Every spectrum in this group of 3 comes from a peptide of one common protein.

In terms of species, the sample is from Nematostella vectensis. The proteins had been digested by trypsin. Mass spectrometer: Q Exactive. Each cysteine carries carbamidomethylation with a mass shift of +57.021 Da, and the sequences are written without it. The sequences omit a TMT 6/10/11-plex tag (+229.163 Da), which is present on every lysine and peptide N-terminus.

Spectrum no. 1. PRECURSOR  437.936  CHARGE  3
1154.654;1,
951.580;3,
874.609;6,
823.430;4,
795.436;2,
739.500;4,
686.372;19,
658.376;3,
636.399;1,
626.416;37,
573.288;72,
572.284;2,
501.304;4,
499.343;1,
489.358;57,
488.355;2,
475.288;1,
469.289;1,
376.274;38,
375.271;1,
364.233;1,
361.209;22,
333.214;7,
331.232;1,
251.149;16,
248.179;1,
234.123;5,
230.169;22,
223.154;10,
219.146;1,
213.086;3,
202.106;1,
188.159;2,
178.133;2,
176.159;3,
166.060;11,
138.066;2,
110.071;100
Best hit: MPDIHLK
ID confidence: very likely
Marked peaks: imm. H at 110.071; internal PD at 213.086; internal IH-28 at 223.154; whole tag at 230.169; internal IH at 251.149; a1 at 333.214; b1 at 361.209; internal IHL at 364.233; y1 at 376.274; y2 at 489.358; b3 at 573.288; y3 at 626.416; a4 at 658.376; b4 at 686.372; y4 at 739.500; a5 at 795.436; b5 at 823.430; y6 at 951.580

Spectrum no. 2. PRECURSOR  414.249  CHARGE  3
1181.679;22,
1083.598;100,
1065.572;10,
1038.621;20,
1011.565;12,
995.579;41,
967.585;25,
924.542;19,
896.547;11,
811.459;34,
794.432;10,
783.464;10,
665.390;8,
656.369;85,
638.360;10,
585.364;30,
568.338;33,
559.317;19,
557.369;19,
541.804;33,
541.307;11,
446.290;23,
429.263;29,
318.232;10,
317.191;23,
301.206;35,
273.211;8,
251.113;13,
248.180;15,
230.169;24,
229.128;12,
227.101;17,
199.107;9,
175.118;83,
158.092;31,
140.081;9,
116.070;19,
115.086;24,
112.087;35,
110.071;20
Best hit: AQRPELAAR
ID confidence: near certain
Marked peaks: imm. R-17 at 112.087; y1-17 at 158.092; y1 at 175.118; internal PE-28 at 199.107; internal PE at 227.101; y2-17 at 229.128; whole tag at 230.169; a1 at 273.211; b1 at 301.206; y3 at 317.191; b2 at 429.263; y5-18 at 541.307; a3 at 557.369; y5 at 559.317; b3-17 at 568.338; b3 at 585.364; y6-18 at 638.360; y6 at 656.369; b4-17 at 665.390; a5 at 783.464; b5-17 at 794.432; b5 at 811.459; a6 at 896.547; b6 at 924.542; a7 at 967.585; b7 at 995.579

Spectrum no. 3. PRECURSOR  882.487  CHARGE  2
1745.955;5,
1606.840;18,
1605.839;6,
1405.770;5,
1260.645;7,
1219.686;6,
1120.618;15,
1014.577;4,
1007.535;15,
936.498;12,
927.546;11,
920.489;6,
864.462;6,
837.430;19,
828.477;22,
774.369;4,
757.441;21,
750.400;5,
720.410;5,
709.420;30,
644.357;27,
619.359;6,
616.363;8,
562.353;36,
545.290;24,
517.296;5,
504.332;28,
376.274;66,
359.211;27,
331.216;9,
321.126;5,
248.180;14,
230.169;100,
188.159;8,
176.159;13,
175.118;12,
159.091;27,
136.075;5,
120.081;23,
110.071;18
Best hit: EWVLAVSMDQK
ID confidence: very likely
Marked peaks: imm. W at 159.091; whole tag at 230.169; a1 at 331.216; b1 at 359.211; y1 at 376.274; y2 at 504.332; a2 at 517.296; b2 at 545.290; a3 at 616.363; y3 at 619.359; b3 at 644.357; y4 at 750.400; b4 at 757.441; b5 at 828.477; y5 at 837.430; b6 at 927.546; y6 at 936.498; y7 at 1007.535; b7 at 1014.577; y8 at 1120.618; y9 at 1219.686; b9 at 1260.645; y10 at 1405.770

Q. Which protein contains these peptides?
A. Intraflagellar transport protein 172 homolog (NEMVEDRAFT_v1g169781, A7SES7).